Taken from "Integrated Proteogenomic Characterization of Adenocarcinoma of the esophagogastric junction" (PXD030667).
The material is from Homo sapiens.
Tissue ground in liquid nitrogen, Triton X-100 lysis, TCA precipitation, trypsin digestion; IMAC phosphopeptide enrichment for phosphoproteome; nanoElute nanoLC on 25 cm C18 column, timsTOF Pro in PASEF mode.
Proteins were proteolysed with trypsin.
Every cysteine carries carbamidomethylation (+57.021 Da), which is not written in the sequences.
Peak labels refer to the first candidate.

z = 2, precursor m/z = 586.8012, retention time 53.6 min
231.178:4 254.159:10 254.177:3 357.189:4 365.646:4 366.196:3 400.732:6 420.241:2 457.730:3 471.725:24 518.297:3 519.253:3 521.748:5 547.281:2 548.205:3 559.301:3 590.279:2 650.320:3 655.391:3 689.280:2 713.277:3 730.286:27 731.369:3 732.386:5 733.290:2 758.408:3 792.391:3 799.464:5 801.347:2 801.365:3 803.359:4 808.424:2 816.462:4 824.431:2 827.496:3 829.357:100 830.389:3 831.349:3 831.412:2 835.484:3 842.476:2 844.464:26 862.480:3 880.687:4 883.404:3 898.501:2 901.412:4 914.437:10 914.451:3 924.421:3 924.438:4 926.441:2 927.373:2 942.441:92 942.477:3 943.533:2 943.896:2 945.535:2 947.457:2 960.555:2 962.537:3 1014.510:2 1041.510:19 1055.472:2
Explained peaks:
b2	254.159
b6 2+	365.646
b7-H3PO4 2+	366.196
b4-H3PO4	420.241
b8 2+	471.725
y6	655.391
b6	730.286
b7-H3PO4	731.369
a7	801.365
b7	829.357
b8-H3PO4	844.464
b8-H2O	924.438
b8	942.441
b9-H3PO4	943.533
b9	1041.510
Candidates, best first:
* RPPS[Phospho]PDVIVL (99%)
PTMs: phosphorylation on S4; Calculated mass: 1171.6002 Da; Mass error: -10.5 ppm; Matched intensity: 68%; Bonds covered: 6 of 9; Organism: Homo sapiens; Neutral mass: 1171.588 Da